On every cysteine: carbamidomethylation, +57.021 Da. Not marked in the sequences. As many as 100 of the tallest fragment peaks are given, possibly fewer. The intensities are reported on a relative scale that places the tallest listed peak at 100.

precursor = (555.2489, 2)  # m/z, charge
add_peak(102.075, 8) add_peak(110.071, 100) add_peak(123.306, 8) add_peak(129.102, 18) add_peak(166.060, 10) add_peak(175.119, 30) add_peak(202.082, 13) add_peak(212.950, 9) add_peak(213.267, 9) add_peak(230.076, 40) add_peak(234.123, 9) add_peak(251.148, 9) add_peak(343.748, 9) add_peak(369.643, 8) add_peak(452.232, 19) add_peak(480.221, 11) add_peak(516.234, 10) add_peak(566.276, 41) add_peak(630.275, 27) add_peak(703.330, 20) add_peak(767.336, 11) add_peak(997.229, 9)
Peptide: NDLHNGM[+15.9949]HR [very strong]
Modified residues: oxidation on M7
Elemental formula: C43H68N18O15S
Calculated monoisotopic mass: 1108.4832 Da
Share of listed intensity explained: 68%
Residues whose order the peaks leave open: N1-D2, G6-H8
Explained peaks:
ion	m/z
Imm-H	110.071
y1	175.119
a2	202.082
b2	230.076
internal LH	251.148
b4	480.221
y4	516.234
y5-CH4SO	566.276
y5	630.275
y6	767.336

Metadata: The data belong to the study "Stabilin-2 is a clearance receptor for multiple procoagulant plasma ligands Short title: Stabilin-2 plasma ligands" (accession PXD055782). Sample organism: Homo sapiens. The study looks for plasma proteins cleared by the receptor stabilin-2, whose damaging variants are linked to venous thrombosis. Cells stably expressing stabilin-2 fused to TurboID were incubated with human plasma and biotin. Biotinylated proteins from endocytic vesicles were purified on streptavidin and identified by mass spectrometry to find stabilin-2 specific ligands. The protease used was trypsin. Run on Q Exactive, fragmented with HCD.